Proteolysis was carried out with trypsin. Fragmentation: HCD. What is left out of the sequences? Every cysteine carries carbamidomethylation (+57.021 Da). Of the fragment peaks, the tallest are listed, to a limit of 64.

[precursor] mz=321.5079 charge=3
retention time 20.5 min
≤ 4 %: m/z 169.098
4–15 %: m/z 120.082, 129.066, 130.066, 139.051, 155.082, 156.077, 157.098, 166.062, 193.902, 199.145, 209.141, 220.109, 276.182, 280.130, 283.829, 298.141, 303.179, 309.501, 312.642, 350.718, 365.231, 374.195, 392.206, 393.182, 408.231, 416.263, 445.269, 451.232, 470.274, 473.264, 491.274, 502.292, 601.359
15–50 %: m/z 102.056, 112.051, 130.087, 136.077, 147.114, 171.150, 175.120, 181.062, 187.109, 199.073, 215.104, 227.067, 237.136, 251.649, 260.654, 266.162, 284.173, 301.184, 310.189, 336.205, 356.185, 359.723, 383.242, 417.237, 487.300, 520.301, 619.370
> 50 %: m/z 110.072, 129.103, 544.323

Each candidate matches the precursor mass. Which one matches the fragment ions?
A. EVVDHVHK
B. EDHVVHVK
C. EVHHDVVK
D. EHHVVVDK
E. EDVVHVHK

EDVVHVHK, listed as E. The b and y ions that match come to 6 for A, 4 for B, 2 for C, 2 for D and 9 for E.

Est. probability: 99%
What each peak is: 102.06 a(1), 110.07 immonium H, 129.10 y(1)-18, 130.09 y(1)-17, 147.11 y(1), 227.07 b(2)-18, 260.65 y(4)(2+), 266.16 y(2)-18, 284.17 y(2), 310.19 y(5)(2+), 336.21 internal VVH, 359.72 y(6)(2+), 365.23 y(3)-18, 374.20 internal HVH, 383.24 y(3), 408.23 y(7)-18(2+), 417.24 y(7)(2+), 451.23 internal DVVH, 473.26 internal VHVH, 502.29 y(4)-18, 520.30 y(4), 619.37 y(5)